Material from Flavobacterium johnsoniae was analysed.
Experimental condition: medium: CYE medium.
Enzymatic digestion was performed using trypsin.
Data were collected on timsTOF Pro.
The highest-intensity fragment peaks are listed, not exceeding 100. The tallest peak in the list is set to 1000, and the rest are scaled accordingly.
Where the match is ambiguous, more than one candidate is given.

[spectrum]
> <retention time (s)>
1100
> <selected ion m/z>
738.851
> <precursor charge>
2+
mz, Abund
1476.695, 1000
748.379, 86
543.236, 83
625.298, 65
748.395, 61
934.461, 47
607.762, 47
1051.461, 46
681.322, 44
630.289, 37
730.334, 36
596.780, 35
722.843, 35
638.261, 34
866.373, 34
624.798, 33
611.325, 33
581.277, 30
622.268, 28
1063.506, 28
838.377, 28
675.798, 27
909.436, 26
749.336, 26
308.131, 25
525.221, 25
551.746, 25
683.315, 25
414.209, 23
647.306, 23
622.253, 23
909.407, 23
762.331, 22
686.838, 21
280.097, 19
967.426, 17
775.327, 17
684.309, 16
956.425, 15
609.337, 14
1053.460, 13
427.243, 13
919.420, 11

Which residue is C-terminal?
Lysine, K.

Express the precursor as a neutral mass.
It is 1475.687 Da, since (m/z − 1.00728) × 2 gives that value.

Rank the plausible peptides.
DLGQEWHANHAAK
Confidence: very strong, 99%

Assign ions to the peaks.
b5-H2O = 525.22, b5 = 543.24, y6 = 611.33, y11^2+ = 624.80, b11^2+ = 630.29, prec-NH3^2+ = 730.33, y7 = 748.38, a7 = 838.38, b7 = 866.37, b8-H2O = 919.42, y8 = 934.46, b9 = 1051.46, y9 = 1063.51, prec = 1476.70

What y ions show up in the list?
y6, y7, y8, y9 and y11.

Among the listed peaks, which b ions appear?
b5, b7, b9 and b11.

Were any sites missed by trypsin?
It has none.

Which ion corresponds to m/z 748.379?
m/z 748.379 is labelled y7, which refers to the last 7 residues (HANHAAK), charge 1+.